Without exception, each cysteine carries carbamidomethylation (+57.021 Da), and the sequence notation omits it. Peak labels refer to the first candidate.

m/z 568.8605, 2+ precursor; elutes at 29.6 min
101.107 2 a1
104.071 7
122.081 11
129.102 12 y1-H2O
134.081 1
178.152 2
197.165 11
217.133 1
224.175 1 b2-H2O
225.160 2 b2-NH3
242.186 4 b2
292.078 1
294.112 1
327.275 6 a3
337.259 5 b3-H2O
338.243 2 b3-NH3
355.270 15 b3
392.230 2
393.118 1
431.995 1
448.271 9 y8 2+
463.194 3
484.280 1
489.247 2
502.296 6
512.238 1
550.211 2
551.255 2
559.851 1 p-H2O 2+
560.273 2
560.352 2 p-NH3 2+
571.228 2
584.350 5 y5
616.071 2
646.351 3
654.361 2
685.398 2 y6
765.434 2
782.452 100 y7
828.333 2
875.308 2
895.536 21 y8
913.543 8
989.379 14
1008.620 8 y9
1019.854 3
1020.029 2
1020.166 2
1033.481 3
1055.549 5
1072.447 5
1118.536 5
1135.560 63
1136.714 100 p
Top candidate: KIIPTPPRSK - 0.99
Share of listed intensity explained: 62% | Cleavages seen: 5 of 9 | Protein: Membrane-bound transcription factor site-1 protease (MBTPS1, Q14703) | Organism: Homo sapiens

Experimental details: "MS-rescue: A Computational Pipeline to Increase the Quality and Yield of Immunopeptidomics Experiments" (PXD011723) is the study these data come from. Material from Homo sapiens was analysed. The experiment did not involve protease digestion of the sample. Measured on Orbitrap Fusion Lumos.